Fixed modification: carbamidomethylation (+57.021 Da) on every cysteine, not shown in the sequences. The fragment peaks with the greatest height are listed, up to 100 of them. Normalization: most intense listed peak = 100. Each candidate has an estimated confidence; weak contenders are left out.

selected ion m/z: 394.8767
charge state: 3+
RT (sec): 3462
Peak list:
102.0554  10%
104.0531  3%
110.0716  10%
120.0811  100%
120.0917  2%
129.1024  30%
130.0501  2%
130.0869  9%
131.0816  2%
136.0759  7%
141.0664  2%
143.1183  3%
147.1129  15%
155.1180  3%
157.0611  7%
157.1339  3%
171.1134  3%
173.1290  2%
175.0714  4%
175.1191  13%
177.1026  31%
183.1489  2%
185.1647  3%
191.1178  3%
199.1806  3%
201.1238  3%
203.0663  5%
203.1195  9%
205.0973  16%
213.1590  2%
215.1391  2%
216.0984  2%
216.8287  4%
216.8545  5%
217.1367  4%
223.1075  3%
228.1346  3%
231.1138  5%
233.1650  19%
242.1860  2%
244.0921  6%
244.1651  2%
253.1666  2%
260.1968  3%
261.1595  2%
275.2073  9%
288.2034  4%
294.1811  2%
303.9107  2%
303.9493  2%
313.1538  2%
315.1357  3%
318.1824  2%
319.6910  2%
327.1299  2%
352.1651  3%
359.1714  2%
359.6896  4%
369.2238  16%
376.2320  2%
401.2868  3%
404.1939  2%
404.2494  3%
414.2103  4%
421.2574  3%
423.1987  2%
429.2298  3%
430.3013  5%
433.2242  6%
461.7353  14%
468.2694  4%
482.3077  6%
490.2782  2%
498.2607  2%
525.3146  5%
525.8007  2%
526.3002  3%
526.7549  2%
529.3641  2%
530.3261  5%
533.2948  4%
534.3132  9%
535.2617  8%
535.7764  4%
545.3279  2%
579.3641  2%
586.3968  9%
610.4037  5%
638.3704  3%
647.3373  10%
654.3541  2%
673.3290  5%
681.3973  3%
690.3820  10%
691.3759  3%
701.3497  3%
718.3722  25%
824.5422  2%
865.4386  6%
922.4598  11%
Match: IFGFANEEKK
Confidence: almost certain
Modified residues: none
Molecular formula: C55H83N13O16
Calculated monoisotopic mass: 1181.6081 Da
Intensity explained: 47%
Taxon: Mus musculus
Precursor neutral mass: 1181.608 Da
Identified fragments: 102.0554 = imm(E), 120.0811 = imm(F), 129.1024 = y1-H2O+, 130.0869 = y1-NH3+, 147.1129 = y1+, 233.1650 = a2+, 261.1595 = b2+, 275.2073 = y2+, 318.1824 = b3+, 352.1651 = internal FGF, 359.6896 = y6++, 404.2494 = y3+, 423.1987 = internal FGFA, 433.2242 = y7++, 461.7353 = y8++, 526.7549 = y9-NH3++, 533.2948 = y4+, 535.2617 = y9++, 647.3373 = y5+, 701.3497 = y6-NH3+, 718.3722 = y6+, 865.4386 = y7+, 922.4598 = y8+

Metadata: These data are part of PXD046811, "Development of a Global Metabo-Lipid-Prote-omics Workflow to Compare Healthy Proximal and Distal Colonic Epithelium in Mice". Source species: Mus musculus. Recorded for this sample: genotype: wild type; health: healthy. The protease here was trypsin. Run on Q Exactive HF-X, fragmented with HCD.